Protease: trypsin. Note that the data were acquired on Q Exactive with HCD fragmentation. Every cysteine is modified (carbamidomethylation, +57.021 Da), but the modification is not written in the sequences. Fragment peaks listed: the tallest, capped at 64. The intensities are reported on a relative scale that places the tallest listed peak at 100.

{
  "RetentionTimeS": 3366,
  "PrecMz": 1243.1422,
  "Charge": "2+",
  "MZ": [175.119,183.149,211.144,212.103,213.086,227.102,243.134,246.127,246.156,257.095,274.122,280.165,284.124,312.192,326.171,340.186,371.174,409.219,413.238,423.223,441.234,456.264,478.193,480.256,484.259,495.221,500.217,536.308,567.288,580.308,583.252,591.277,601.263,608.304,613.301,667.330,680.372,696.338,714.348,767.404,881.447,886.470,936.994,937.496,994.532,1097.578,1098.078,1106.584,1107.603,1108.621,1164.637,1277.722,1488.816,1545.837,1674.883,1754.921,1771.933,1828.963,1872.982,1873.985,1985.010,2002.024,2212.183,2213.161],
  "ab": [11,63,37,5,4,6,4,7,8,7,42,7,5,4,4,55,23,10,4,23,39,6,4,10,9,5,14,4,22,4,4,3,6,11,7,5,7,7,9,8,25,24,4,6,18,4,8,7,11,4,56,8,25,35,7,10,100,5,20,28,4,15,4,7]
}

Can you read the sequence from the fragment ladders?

Since the precursor at m/z 1243.1422 has charge 2+, its neutral mass is 2484.270 Da.

From the C-terminus, the y series, with water plus one proton (19.018) as its origin:
y1 175.119: +156.101 = R
y2 246.156: +71.037 = A
y3 409.219: +163.063 = Y
y4 480.256: +71.037 = A
y5 567.288: +87.032 = S
y6 680.372: +113.084 = L/I
y7 767.404: +87.032 = S
y8 881.447: +114.043 = N
y9 994.532: +113.085 = L/I
y11 1164.637: +170.105 = a gap that fits A + V, or G + L/I (order open)
y12 1277.722: +113.085 = L/I
y14 1488.816: +211.094 = a gap that fits N + P (order open)
y15 1545.837: +57.021 = G
y16 1674.883: +129.046 = E
y17 1771.933: +97.050 = P
y18 1872.982: +101.049 = T
y19 2002.024: +129.042 = E
MH+ exceeds the last y ion by 483.25, corresponding to a stretch that the mass alone does not identify

b ions, from the N-terminus, starting at a proton (1.007):
b2 274.122: +273.115 = a gap that fits C(+57.02) + L/I, or S + W (order open)
b3 371.174: +97.052 = P
b4 484.259: +113.085 = L/I
b5 613.301: +129.042 = E
b6 714.348: +101.047 = T

Together the steps give (273.115 Da)PLETPEG(211.094 Da)L(170.105 Da)LNSLSAYAR, with each open stretch written as its mass. Each L may be isoleucine.

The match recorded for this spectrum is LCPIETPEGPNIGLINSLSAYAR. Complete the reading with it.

273.115: LC(+57.02), 273.115 by calculation
211.094: PN, 211.096 by calculation
170.105: GL, 170.106 by calculation
Whole peptide: calculated 2484.268 Da, measured 2484.270.

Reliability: 99%
Assigned peaks: y1 (175.12); y2 (246.16); y3 (409.22); y4 (480.26); y5 (567.29); y6 (680.37); y7 (767.40); y8 (881.45); y9 (994.53); y11 (1164.64); y12 (1277.72); y14 (1488.82); y15 (1545.84); y16 (1674.88); y17 (1771.93); y17++ (886.47); y18 (1872.98); y18++ (936.99); y19 (2002.02); y21++ (1106.58); b2 (274.12); b3 (371.17); b4 (484.26); b5 (613.30); b6 (714.35); y17-NH3 (1754.92); y19-NH3 (1985.01); y21-H2O++ (1097.58); y21-NH3++ (1098.08); b6-H2O (696.34); a2 (246.13); a4 (456.26); int PI-CO (183.15); int PI (211.14); int PN (212.10); int PE (227.10); int IE (243.13); int PEG (284.12); int PIE (340.19); int PIET (441.23); int PEGPN (495.22); int CPIE (500.22); int PEGPNI (608.30); int PIETPE (667.33); y18++ iso1 (937.50); y18 iso1 (1873.99)